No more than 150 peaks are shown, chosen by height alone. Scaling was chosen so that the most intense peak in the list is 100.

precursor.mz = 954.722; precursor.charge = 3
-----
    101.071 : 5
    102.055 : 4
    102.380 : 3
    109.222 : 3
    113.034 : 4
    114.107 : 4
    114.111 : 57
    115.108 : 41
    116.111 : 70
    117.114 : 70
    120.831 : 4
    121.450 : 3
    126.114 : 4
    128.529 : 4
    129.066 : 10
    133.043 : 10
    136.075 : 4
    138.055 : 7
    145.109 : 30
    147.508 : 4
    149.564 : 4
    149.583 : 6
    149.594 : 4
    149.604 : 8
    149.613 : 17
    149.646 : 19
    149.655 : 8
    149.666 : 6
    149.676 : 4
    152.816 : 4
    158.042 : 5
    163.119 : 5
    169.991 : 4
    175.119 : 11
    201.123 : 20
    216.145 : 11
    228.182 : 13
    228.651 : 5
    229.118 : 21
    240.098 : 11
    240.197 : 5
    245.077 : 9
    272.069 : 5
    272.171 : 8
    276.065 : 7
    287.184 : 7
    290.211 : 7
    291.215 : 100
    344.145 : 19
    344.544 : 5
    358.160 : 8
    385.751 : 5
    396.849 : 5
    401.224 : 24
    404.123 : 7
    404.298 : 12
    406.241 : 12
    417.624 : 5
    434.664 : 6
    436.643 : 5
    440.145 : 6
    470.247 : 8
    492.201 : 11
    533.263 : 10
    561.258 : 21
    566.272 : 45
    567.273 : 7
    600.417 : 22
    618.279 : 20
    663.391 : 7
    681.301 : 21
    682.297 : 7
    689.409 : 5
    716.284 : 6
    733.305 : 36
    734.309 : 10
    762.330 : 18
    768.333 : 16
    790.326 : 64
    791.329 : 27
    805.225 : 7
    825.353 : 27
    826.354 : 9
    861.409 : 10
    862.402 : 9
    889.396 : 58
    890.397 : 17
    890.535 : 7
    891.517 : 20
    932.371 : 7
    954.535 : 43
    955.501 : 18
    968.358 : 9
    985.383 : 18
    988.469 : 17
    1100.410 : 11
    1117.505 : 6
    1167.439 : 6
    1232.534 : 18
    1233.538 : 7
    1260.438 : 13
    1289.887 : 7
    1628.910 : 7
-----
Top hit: [iTRAQ4plex]-AANC[Carbamidomethyl]GN[Deamidated]GVVEDLEQC[Carbamidomethyl]DC[Carbamidomethyl]GSDC[Carbamidomethyl]DK[iTRAQ4plex] (prob. 0.99)
Modified residues: an iTRAQ 4-plex tag on the N-terminus, carbamidomethylation on C4, deamidation on N6, carbamidomethylation on C15, carbamidomethylation on C17, carbamidomethylation on C21 and an iTRAQ 4-plex tag on K23
Share of listed intensity explained: 70%
Cleavages seen: 20 of 22
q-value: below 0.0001
Source protein: Disintegrin and metalloproteinase domain-containing protein 1b (Adam1b, Q8R534)
Position in protein: 406-428
Precursor neutral mass: 2861.144 Da
Order not fixed by the main ion series: L12-Q14
Ion assignments: 291.215 y_1 | 406.241 y_2 | 566.272 y_3 | 681.301 y_4 | 768.333 y_5 | 825.353 y_6 | 985.383 y_7 | 1100.410 y_8 | 1260.438 y_9 | 216.145 b_1 | 287.184 b_2 | 401.224 b_3 | 561.258 b_4 | 618.279 b_5 | 733.305 b_6 | 790.326 b_7 | 889.396 b_8 | 988.469 b_9 | 1117.505 b_10 | 1232.534 b_11 | 968.358 y_7-NH3 | 716.284 b_6-NH3 | 533.263 a_4 | 762.330 a_7 | 201.123 internal VE-CO | 229.118 internal VE | 245.077 internal ED | 276.065 internal C[Carbamidomethyl]D | 344.145 internal VED | 358.160 internal EDL | 404.123 internal QC[Carbamidomethyl]D | 101.071 imm Q | 102.055 imm E | 133.043 imm C(cam) | 145.109 tag ion | 114.107 reporter ion | 114.111 reporter ion | 115.108 reporter ion | 116.111 reporter ion | 117.114 reporter ion | 567.273 y_3 13C | 734.309 b_6 13C | 791.329 b_7 13C | 826.354 y_6 13C | 890.397 b_8 13C | 1233.538 b_11 13C

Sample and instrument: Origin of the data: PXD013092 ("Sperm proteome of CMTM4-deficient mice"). Sample species: Mus musculus. Experimental condition: material: sperm; itraq mix: Cmtm4 knockout and wild type. Cleaved with trypsin. Mass spectrometer used: Q Exactive.